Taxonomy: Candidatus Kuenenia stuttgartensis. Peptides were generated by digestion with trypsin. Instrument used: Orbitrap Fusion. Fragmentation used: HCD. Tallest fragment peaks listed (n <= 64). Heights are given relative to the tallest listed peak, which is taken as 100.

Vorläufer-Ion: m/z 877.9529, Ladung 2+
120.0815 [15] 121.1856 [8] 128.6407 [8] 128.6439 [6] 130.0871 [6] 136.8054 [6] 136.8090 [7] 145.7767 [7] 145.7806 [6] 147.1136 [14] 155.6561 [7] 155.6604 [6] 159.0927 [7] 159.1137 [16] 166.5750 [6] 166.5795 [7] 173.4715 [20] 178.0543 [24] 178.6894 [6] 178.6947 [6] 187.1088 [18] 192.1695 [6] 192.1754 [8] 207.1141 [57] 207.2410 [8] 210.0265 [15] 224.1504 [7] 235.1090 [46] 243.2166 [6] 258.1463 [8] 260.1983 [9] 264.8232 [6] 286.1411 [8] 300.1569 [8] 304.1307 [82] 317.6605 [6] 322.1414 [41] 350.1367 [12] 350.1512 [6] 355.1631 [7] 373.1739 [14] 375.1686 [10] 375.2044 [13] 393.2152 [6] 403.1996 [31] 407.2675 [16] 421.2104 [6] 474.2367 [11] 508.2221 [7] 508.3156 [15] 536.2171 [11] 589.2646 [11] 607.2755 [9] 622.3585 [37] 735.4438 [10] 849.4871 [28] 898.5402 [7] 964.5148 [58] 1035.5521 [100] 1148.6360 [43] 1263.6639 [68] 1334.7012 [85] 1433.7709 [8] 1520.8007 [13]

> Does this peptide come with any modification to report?
None to report.

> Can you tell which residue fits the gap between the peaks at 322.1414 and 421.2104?
The spacing comes out at 99.0690. That corresponds to valine (V), residue mass 99.0684.

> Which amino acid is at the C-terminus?
That is lysine (K).

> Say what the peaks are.
* 120.0815 = Imm-F
* 130.0871 = y1-NH3
* 147.1136 = y1
* 159.1137 = int. SV-CO
* 187.1088 = int. SV
* 207.1141 = a2
* 235.1090 = b2
* 258.1463 = int. SVA
* 260.1983 = y2
* 286.1411 = int. VAD
* 300.1569 = int. ADL
* 304.1307 = b3-H2O
* 322.1414 = b3
* 373.1739 = int. SVAD
* 393.2152 = a4
* 403.1996 = b4-H2O
* 407.2675 = y3
* 421.2104 = b4
* 474.2367 = b5-H2O
* 508.3156 = y4
* 589.2646 = b6-H2O
* 607.2755 = b6
* 622.3585 = y5
* 735.4438 = y6
* 849.4871 = y7
* 964.5148 = y8
* 1035.5521 = y9
* 1148.6360 = y10
* 1263.6639 = y11
* 1334.7012 = y12
* 1433.7709 = y13
* 1520.8007 = y14

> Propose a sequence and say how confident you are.
SFSVADLADNINTFIK [99%]

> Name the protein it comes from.
Large ribosomal subunit protein uL1 (rplA, Q1Q131, Kuenenia stuttgartiensis), residues 179 to 194.

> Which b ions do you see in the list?
b2, b3, b4 and b6.